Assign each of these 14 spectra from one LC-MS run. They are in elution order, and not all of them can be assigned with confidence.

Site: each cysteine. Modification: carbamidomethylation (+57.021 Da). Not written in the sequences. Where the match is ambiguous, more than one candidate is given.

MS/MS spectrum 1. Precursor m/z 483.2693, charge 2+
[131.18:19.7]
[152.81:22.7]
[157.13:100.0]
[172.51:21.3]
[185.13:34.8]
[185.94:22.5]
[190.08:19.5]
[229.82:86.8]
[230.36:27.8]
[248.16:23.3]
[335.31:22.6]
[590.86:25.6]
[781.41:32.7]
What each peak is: y2 +TK = 248.16 | y6 = 781.41 | b2 +AL = 185.13 | a2 = 157.13
Match: ALEIYQTK 35%
Precursor neutral mass: 964.524 Da

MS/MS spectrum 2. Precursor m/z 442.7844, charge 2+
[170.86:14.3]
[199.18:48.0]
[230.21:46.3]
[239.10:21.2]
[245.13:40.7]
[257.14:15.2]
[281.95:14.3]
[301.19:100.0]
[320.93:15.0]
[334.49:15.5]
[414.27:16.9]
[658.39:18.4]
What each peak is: y3 +PGK = 301.19 | y4 +L = 414.27 | y6 +PF = 658.39 | a2 = 199.18 | internal PF = 245.13
Match: IIPFLPGK 90%
Backbone bonds with an ion: 3 of 7
Precursor neutral mass: 883.554 Da

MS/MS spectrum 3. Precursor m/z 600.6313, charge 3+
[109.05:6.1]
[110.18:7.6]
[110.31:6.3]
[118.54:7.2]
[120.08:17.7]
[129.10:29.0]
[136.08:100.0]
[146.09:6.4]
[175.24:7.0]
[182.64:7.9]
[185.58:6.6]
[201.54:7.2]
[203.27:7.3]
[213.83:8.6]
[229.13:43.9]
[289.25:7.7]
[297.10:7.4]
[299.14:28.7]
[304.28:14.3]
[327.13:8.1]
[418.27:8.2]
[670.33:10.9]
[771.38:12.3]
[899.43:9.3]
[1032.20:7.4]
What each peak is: y6 = 670.33 | y7 +T = 771.38 | y8 +Q = 899.43 | b2 +YY = 327.13 | a2 = 299.14 | immonium F = 120.08 | immonium Y = 136.08
Match: YYFEGIKQTFGYGAR 90%
Backbone bonds with an ion: 4 of 14
From protein: Activator of 90 kDa heat shock protein ATPase homolog 1 (AHSA1, O95433)
Position in protein: 322-336
Precursor neutral mass: 1798.872 Da

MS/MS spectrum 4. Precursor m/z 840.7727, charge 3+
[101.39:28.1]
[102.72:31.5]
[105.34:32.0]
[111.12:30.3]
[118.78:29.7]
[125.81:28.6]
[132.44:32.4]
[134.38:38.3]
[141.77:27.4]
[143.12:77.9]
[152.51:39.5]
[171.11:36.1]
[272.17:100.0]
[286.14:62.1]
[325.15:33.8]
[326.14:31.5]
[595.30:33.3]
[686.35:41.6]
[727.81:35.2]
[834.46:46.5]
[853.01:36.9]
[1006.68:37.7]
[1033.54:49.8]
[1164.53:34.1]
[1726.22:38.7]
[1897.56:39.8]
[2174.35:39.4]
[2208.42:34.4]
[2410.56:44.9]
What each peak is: y2 +PR = 272.17 | y6 = 686.35 | y16 2+ = 834.46 | b2 +GL = 171.11 | a2 = 143.12 | internal LGD = 286.14
Match: GLLGDAPNDPRGGTLLSVTGEVEPR 60%
Precursor neutral mass: 2519.296 Da

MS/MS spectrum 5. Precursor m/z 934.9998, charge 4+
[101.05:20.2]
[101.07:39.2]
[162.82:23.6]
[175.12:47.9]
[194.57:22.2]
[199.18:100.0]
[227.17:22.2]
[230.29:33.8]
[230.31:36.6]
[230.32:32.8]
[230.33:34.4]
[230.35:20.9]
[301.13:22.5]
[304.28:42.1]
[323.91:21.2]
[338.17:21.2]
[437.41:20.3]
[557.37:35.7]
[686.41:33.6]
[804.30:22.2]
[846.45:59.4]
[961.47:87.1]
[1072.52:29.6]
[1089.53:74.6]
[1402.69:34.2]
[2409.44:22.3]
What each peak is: y1 +R = 175.12 | y5 = 557.37 | y6 +E = 686.41 | y7 +C = 846.45 | y8 +D = 961.47 | y9 +Q = 1089.53 | y12 +AEL = 1402.69 | b2 +IL = 227.17 | a2 = 199.18 | immonium Q = 101.07
Match: ILQDGGLQVVEKQNLSKEELIAELQDCEGLIVR 90%
Backbone bonds with an ion: 8 of 32
From protein: D-3-phosphoglycerate dehydrogenase (PHGDH, O43175)
Position in protein: 22-54
Precursor neutral mass: 3735.970 Da

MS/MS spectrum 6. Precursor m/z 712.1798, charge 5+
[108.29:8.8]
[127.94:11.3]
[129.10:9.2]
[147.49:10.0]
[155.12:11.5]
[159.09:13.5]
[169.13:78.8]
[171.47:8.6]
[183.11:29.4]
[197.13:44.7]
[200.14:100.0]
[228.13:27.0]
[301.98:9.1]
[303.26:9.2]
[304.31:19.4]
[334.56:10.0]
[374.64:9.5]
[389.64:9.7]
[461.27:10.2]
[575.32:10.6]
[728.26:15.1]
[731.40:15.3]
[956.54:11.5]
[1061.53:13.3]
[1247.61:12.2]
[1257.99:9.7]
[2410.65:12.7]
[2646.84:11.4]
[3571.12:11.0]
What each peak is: y5 = 461.27 | y6 +N = 575.32 | y8 +GV = 731.40 | y11 +CAV = 1061.53 | y12 +W = 1247.61 | b2 +NL = 228.13 | y1-H2O = 129.10 | a2 = 200.14 | immonium W = 159.09
Match: NLPVPVYLRPLDEKDTSMKLWCAVGVNLSGGK 60%
Precursor neutral mass: 3555.863 Da

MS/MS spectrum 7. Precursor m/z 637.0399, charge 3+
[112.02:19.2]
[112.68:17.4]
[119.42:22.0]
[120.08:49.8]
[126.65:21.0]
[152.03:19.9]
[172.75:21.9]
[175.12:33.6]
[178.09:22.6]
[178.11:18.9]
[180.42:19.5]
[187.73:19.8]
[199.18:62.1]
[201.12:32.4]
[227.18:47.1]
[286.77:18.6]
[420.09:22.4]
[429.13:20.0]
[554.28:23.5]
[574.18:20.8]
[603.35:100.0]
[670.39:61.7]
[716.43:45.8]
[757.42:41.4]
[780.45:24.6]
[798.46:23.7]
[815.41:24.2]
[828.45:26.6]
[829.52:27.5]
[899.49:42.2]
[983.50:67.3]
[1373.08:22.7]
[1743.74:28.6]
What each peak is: y1 +R = 175.12 | y6 = 670.39 | y7 +S = 757.42 | y8 +A = 828.45 | y9 +A = 899.49 | b2 +II = 227.18 | b7 = 798.46 | b7-H2O = 780.45 | a2 = 199.18
Match: IIIEELSLVAASPTLSPR 90%
Backbone bonds with an ion: 7 of 17
From protein: Serine/threonine-protein kinase N2 (PKN2, Q16513)
Position in protein: 291-308
Precursor neutral mass: 1908.098 Da

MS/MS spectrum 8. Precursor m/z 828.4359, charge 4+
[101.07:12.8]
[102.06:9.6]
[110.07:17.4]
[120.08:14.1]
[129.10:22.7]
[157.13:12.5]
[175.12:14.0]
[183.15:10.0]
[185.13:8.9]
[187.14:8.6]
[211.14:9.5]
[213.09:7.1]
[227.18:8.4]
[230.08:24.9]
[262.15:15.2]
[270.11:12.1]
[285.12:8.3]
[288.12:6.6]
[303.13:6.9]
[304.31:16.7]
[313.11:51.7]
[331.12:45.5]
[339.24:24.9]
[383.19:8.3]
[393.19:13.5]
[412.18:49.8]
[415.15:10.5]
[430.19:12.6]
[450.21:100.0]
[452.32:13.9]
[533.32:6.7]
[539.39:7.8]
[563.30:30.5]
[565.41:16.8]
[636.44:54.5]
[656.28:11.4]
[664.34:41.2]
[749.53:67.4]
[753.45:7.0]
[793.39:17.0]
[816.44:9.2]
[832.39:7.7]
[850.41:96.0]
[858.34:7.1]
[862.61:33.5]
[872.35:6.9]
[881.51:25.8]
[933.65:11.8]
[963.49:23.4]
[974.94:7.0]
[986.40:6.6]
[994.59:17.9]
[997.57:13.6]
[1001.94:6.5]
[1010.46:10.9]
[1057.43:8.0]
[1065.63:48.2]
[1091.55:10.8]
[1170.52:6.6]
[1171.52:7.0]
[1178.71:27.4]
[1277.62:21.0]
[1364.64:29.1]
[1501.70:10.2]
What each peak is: y1 +R = 175.12 | y2 +S = 262.15 | y3 +M = 393.19 | y4 +G = 450.21 | y5 +L = 563.30 | y6 +T = 664.34 | y7 +E = 793.39 | y8 +G = 850.41 | y9 +L = 963.49 | y10 +Q = 1091.55 | y12 +GE = 1277.62 | y13 +S = 1364.64 | y14 +H = 1501.70 | y18 2+ = 974.94 | y19 2+ +A = 1010.46 | b2 +DN = 230.08 | b3 +T = 331.12 | b4 +V = 430.19 | b8 = 881.51 | b9 +I = 994.59 | b10 +A = 1065.63 | b10 2+ = 533.32 | b11 +L = 1178.71 | y8-H2O = 832.39 | y19-NH3 2+ = 1001.94 | b3-H2O = 313.11 | b4-H2O = 412.18 | a3 = 303.13 | internal IA-CO = 157.13 | internal PL-CO = 183.15 | internal IA = 185.13 | internal PL = 211.14 | internal LI = 227.18 | internal GET-H2O = 270.11 | internal GET = 288.12 | internal PLK = 339.24 | internal PLKL = 452.32 | internal PLKLI = 565.41 | internal PLKLIA = 636.44 | immonium Q = 101.07 | immonium E = 102.06 | immonium H = 110.07 | immonium F = 120.08
Match: DNTVPLKLIALLANGEFHSGEQLGETLGMSR 99%
Backbone bonds with an ion: 22 of 30
From protein: Bifunctional ligase/repressor BirA (birA, P06709)
Position in protein: 3-33
Precursor neutral mass: 3309.714 Da

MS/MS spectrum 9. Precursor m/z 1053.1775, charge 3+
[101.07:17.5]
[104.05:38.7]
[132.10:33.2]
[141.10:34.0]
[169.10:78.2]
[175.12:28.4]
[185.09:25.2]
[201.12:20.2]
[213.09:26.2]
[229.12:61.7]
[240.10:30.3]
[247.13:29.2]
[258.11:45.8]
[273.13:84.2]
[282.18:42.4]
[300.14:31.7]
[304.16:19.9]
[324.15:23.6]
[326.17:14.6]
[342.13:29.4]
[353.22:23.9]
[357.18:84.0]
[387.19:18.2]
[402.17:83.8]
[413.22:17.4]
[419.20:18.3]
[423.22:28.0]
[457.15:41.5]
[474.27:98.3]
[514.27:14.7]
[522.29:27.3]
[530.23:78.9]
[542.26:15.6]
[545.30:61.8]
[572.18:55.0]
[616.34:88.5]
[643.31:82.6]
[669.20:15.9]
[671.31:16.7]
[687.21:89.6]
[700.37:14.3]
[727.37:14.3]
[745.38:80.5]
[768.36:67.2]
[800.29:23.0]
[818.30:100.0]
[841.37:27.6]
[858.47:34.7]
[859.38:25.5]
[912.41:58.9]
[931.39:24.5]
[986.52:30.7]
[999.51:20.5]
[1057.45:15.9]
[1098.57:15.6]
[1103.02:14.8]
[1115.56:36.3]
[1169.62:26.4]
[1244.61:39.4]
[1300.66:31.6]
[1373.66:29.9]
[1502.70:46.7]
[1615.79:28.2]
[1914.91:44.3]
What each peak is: y1 +R = 175.12 | y2 +E = 304.16 | y4 +GL = 474.27 | y5 +A = 545.30 | y6 +A = 616.34 | y7 +E = 745.38 | y8 +L = 858.47 | y9 +Q = 986.52 | y10 +E = 1115.56 | y11 +E = 1244.61 | y12 +E = 1373.66 | y13 +E = 1502.70 | y14 +L = 1615.79 | y17 +PAM = 1914.91 | b2 +[Acetyl]-MV = 273.13 | b3 +E = 402.17 | b4 +Q = 530.23 | b5 +L = 643.31 | b7 +DT = 859.38 | y7-H2O = 727.37 | b7-H2O = 841.37 | b8-H2O = 912.41 | internal PA-CO = 141.10 | internal PA = 169.10 | internal VE-CO = 201.12 | internal VE = 229.12 | internal EQ-H2O = 240.10 | internal EQ = 258.11 | internal PAM = 300.14 | internal VEQ = 357.18 | internal DTAV = 387.19 | internal PAML = 413.22 | internal PAMLE = 542.26 | internal PAMLEE = 671.31 | immonium Q = 101.07 | immonium M = 104.05
Match: [Acetyl]-MVEQLDTAVITPAMLEEEEQLEAAGLER 99%
Backbone bonds with an ion: 19 of 27
From protein: Lymphoid-specific helicase (HELLS, Q9NRZ9)
Position in protein: 17-44
Precursor neutral mass: 3156.511 Da

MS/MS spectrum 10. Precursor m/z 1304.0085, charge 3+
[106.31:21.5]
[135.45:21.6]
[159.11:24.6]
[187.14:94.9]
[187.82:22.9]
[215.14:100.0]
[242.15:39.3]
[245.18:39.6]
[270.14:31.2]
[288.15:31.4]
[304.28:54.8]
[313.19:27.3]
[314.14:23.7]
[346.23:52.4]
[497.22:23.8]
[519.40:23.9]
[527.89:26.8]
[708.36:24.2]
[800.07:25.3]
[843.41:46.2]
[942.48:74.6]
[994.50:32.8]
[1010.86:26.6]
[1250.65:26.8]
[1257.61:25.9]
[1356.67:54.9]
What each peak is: y2 +LL = 245.18 | y3 +T = 346.23 | b8 = 843.41 | b9 +V = 942.48 | b13 = 1356.67 | internal VST-H2O = 270.14 | internal VST = 288.15 | internal ALQ = 313.19
Match: LSTACPGRVPSMVSTSLNAEALQYLQGYLQAASVTLL 60%
Precursor neutral mass: 3909.004 Da

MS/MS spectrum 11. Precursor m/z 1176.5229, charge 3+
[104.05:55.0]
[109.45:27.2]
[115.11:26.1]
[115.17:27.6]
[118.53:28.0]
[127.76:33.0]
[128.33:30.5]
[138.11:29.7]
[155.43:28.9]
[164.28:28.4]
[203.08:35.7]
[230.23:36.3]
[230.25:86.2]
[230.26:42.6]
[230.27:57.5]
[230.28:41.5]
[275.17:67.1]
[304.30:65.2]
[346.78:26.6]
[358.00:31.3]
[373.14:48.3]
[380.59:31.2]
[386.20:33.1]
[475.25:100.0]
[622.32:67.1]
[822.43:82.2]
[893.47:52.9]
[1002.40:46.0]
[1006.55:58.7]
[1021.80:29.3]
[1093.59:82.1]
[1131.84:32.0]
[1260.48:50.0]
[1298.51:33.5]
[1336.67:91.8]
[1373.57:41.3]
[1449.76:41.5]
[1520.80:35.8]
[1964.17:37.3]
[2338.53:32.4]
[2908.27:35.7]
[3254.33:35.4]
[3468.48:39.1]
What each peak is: y2 +QK = 275.17 | y4 +AE = 475.25 | y5 +F = 622.32 | y7 +SL = 822.43 | y8 +A = 893.47 | y9 +L = 1006.55 | y10 +S = 1093.59 | y12 +DQ = 1336.67 | y13 +L = 1449.76 | y14 +A = 1520.80 | b10 = 1002.40 | b12 +EE = 1260.48 | b13 +L = 1373.57 | y3-H2O = 386.20 | internal AM = 203.08 | internal ENE = 373.14 | immonium M = 104.05
Match: ALGGEDSENEEELGDEAMMALDQSLASLFAEQK 90%
Backbone bonds with an ion: 13 of 32
From protein: Myb-binding protein 1A (MYBBP1A, Q9BQG0)
Position in protein: 769-801
Precursor neutral mass: 3526.547 Da

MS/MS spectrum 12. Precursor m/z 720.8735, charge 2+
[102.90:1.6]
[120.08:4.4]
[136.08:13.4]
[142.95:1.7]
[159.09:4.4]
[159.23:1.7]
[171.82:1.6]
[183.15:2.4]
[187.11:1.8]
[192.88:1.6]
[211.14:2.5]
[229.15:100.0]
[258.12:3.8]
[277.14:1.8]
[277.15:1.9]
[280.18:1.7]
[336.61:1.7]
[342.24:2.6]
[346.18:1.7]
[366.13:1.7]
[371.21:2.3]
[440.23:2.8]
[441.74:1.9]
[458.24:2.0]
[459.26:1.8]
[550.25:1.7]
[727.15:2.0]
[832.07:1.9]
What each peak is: y2 +PL = 229.15 | y3 +L = 342.24 | b2 +WA = 258.12 | b3 +L = 371.21 | b4 +S = 458.24 | y2-H2O = 211.14 | b4-H2O = 440.23 | internal LY = 277.15 | internal SDY = 366.13 | immonium Y = 136.08 | immonium W = 159.09
Match: WALSDYSLYLPL 90%
Backbone bonds with an ion: 5 of 11
From protein: TAF6-like RNA polymerase II p300/CBP-associated factor-associated factor 65 kDa subunit 6L (TAF6L, Q9Y6J9)
Position in protein: 611-622
Precursor neutral mass: 1439.732 Da

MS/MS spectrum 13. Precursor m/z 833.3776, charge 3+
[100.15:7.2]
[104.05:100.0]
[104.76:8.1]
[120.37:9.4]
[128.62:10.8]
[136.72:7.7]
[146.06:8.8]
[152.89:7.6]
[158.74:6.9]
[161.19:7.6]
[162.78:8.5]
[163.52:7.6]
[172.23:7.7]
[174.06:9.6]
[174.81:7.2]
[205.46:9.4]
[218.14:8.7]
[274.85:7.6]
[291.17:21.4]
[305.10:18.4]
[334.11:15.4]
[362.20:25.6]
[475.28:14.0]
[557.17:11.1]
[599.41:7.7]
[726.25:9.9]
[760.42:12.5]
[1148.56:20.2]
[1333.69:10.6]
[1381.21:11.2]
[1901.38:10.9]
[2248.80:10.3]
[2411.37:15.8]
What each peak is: y3 +GSK = 291.17 | y4 +A = 362.20 | y5 +I = 475.28 | y8 +DGI = 760.42 | y11 +EQM = 1148.56 | b1 +[Acetyl]-M = 174.06 | b2 +M = 305.10 | a1 = 146.06 | internal MSD = 334.11 | immonium M = 104.05
Match: [Acetyl]-MMSDASDMLAAALEQMDGIIAGSK 90%
Backbone bonds with an ion: 7 of 23
From protein: Liprin-beta-1 (PPFIBP1, Q86W92)
Position in protein: 1-24
Precursor neutral mass: 2497.111 Da

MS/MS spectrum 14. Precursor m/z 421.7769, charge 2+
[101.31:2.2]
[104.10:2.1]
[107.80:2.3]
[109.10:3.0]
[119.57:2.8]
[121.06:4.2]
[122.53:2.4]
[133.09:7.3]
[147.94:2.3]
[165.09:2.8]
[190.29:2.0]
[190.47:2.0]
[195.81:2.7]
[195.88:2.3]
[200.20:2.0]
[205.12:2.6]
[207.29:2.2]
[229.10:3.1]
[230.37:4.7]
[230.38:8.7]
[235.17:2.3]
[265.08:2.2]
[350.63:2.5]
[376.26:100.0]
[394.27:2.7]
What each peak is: none made
Match: unidentified
Precursor neutral mass: 841.539 Da

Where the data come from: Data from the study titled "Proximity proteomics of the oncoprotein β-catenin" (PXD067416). The sample was obtained from Homo sapiens. The sample: strain: HEK293T; material: cells, streptavidin pull-down of biotinylated proteins; treatment: biotin; dose: 500 µM biotin; time: 0.5 h biotin labelling; medium: DMEM with 10% fetal bovine serum. Proteins were proteolysed with trypsin. Which instrument and fragmentation? LTQ Orbitrap Velos and HCD.